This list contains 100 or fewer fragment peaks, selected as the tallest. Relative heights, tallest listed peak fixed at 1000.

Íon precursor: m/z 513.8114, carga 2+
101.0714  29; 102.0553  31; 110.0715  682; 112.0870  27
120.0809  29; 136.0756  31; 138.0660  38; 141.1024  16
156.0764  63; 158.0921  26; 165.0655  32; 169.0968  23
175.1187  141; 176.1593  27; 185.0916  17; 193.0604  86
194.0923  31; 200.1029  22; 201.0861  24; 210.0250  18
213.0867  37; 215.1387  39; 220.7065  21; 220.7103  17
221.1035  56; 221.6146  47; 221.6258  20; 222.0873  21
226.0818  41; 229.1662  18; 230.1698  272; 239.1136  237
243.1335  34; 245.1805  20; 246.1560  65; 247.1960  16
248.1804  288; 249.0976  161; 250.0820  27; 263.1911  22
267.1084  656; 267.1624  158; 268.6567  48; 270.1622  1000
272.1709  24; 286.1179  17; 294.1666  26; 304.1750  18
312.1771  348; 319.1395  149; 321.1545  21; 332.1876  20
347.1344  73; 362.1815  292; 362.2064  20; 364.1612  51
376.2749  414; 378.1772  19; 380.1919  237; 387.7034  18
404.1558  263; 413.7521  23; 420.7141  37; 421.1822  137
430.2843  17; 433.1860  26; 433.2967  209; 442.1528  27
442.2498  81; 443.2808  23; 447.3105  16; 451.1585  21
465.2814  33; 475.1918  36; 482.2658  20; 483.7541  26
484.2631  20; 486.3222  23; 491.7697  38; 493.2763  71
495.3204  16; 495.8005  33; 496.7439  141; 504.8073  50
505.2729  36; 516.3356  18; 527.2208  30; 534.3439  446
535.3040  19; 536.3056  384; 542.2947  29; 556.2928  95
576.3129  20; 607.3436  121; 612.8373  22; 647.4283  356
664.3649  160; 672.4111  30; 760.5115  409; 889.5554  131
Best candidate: HEIITGK(+229.16) - 99%
Modifications: a TMT 6/10/11-plex tag on K7
Chemical formula: C43[13C]4H80N11[15N]O13
Calculated mass: 1025.6072 Da
Intensity explained: 47%
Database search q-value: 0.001
Measured neutral mass: 1025.608 Da
Residues whose order the peaks leave open: none
Explained peaks: imm(E) (102.0553), imm(H) (110.0715), int IT (215.1387), whole tag (230.1698), a2 (239.1136), int EI (243.1335), b2-H2O (249.0976), b2 (267.1084), b3-H2O (362.1815), y1 (376.2749), b3 (380.1919), y2 (433.2967), a4 (465.2814), b4 (493.2763), prec-H2O++ (504.8073), y3-H2O (516.3356), y3 (534.3439), b5-H2O (576.3129), y4 (647.4283), y5 (760.5115), y6 (889.5554)

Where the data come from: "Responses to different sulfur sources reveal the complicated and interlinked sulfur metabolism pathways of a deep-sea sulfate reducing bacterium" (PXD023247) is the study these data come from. The sample under study is from Oceanidesulfovibrio marinus. Recorded for this sample: run type: fraction series; strain: CS1; material: cells. Digested with trypsin. Precursors were fragmented using HCD; instrument: Q Exactive Plus.